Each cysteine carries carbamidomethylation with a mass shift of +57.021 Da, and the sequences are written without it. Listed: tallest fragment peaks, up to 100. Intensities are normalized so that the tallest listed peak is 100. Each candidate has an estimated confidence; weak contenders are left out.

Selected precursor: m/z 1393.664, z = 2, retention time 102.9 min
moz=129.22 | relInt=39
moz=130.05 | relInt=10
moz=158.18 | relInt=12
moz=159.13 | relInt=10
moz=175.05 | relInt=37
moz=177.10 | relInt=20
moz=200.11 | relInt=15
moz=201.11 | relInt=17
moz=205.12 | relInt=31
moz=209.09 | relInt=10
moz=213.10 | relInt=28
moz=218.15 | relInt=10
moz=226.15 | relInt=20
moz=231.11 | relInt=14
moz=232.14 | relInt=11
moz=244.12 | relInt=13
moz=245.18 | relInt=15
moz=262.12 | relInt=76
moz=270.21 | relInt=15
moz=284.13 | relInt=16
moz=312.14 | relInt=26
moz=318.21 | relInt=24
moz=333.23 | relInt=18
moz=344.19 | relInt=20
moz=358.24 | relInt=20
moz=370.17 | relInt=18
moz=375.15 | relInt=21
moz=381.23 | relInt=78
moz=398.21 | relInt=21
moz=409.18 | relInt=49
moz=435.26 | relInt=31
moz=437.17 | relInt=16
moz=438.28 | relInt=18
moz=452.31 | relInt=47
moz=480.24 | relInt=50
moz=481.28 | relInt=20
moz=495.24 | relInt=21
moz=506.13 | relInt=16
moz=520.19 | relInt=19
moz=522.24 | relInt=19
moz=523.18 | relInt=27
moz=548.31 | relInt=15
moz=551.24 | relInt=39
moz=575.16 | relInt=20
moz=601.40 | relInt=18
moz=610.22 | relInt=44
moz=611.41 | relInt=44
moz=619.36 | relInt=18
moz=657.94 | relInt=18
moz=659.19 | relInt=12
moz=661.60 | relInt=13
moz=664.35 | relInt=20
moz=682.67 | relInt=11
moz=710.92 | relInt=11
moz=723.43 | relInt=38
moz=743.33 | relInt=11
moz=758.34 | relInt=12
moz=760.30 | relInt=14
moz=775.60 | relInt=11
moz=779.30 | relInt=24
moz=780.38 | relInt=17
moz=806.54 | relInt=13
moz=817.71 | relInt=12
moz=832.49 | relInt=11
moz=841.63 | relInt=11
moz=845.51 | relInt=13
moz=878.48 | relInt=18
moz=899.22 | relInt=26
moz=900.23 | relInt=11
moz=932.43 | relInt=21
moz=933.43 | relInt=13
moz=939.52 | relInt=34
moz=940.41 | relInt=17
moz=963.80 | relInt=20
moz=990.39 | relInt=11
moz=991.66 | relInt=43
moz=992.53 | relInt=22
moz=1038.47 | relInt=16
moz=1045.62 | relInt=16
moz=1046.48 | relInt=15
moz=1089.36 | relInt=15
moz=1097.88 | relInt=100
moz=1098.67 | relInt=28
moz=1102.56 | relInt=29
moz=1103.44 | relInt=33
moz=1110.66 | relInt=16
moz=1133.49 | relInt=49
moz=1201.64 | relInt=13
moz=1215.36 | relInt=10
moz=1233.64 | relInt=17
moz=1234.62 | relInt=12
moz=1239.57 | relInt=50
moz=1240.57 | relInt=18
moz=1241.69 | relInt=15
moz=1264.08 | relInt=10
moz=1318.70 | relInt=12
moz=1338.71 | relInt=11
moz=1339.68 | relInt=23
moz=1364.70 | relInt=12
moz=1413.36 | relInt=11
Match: GFGFIAPDGGAPDVFVHYSEISGSGFR (prob. 0.99)
PTMs: none; Chemical formula: C129H180N32O38; Matched intensity: 36%; From protein: Probable cold shock protein A (MSMEG_0559, A0QPY2); Species: Mycolicibacterium smegmatis; Measured neutral mass: 2785.313 Da
Interpreted peaks:
  175.05 y1
  177.10 a2
  205.12 b2
  244.12 b3-H2O
  262.12 b3
  381.23 a4
  409.18 b4
  522.24 b5
  523.18 y5
  610.22 y6
  723.43 y7
  743.33 y13++
  939.52 y9
  940.41 y9 M+1
  990.39 b11
  991.66 y19++
  1097.88 y21++
  1102.56 y10
  1133.49 y22++
  1239.57 y11
  1240.57 y11 M+1
  1338.71 y12

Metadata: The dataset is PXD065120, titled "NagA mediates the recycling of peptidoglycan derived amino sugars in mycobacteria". Species sampled: Mycolicibacterium smegmatis. Experimental condition: material: whole cells; medium: Middlebrook 7H9; time: mid-exponential phase (OD600 0.8); genotype: nagA deletion mutant. The peptides come from proteins digested with trypsin. MS used: Orbitrap Fusion. MS2 resolution: low (0.5 m/z tolerance).